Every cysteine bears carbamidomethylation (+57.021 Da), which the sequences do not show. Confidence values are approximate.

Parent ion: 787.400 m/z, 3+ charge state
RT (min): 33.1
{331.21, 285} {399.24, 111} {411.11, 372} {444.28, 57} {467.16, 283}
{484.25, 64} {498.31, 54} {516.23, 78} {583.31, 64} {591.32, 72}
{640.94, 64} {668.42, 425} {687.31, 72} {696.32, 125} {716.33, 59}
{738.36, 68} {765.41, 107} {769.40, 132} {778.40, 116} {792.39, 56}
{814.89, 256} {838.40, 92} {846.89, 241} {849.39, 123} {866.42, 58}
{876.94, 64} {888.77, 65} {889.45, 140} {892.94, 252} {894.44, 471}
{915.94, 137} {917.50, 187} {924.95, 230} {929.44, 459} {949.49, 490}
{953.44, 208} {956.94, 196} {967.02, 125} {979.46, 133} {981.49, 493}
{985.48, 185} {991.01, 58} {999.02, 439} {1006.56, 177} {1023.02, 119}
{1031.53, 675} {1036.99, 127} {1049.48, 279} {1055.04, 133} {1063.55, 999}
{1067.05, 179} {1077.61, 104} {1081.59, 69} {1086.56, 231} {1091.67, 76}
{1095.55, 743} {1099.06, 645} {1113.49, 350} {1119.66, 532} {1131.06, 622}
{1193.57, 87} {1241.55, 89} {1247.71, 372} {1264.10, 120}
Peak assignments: y4+ 444.28; y5+ +M[+15.9949] 591.32; y6+ +M[+15.9949] 738.36; y7+ +Q 866.42; y8+ +S 953.44; y9+ +C 1113.49; y10+ +Q 1241.55; y15++ 846.89; y16++ +R 924.95; y17++ +I 981.49; y19++ +EV 1095.55; y20++ +A 1131.06; b6+ 668.42; b10+ 1006.56; b11+ +L 1119.66; b12+ +Q 1247.71; y7-NH3+ 849.39; y8-CH4SO+ 889.45; y9-CH4SO+ 1049.48; y15-CH4SO++ 814.89; y16-H2O++ 915.94; y17-CH4SO++ 949.49; y19-CH4SO++ 1063.55; y20-CH4SO++ 1099.06; b16-NH3++ 876.94; internal EVIR 498.31
Shortlist:
#1 VAEVIRPPSGLQCSQM[+15.9949]M[+15.9949]LSPK, probability 99%
Modified residues: oxidation on M16 and oxidation on M17
Theoretical neutral mass: 2359.1698 Da
Matched intensity: 55%
Bond coverage: 13 of 20
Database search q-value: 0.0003
Order not fixed by the main ion series: E3-V4, P7-G10, L18-K21

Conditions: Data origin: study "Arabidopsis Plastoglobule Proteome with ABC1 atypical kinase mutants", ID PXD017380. The sample was sourced from Arabidopsis thaliana. Sample details: strain: Col-0; time: 2.5 weeks growth; medium: soil, 16 hour photoperiod. Proteins were proteolysed with trypsin. These spectra were measured on Q Exactive.